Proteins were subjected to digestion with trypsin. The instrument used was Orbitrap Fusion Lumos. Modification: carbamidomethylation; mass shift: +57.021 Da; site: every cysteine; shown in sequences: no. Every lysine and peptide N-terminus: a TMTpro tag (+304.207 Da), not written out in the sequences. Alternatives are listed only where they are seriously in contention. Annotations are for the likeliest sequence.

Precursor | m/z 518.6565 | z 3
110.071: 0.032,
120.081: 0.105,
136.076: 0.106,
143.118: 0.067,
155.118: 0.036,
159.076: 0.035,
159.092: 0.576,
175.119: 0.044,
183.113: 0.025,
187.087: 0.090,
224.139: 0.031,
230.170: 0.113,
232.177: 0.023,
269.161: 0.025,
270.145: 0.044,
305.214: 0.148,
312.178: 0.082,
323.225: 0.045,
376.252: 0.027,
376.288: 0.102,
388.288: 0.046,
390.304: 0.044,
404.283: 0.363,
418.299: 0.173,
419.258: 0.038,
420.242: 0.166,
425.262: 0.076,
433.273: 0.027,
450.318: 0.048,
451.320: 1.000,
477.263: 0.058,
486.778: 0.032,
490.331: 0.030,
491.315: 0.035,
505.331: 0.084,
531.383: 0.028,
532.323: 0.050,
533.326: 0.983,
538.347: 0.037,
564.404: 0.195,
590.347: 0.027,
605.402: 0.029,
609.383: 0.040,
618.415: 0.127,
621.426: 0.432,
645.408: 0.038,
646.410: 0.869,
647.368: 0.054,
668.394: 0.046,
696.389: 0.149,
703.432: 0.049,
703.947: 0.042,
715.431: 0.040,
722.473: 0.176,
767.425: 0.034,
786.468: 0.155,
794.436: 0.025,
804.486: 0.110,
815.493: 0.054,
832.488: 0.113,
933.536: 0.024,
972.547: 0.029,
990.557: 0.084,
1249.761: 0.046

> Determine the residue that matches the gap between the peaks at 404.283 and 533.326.
Measured gap 129.043 versus residue mass 129.043: a match to glutamate (E).

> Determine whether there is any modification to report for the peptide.
No, there is none to report.

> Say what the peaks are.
{"159.076": "int. TG", "159.092": "imm W", "305.214": "whole tag", "376.288": "a1", "404.283": "b1", "451.320": "y1", "505.331": "a2", "533.326": "b2", "564.404": "y2", "618.415": "a3", "621.426": "y3", "646.410": "b3", "722.473": "y4", "832.488": "b4", "933.536": "b5", "972.547": "b6-H2O", "990.557": "b6"}

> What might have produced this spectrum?
VELWTGIK
Certainty: near certain
Close rivals: -

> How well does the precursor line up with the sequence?
The m/z should be 518.6564 in theory, so the error is +0.2 ppm.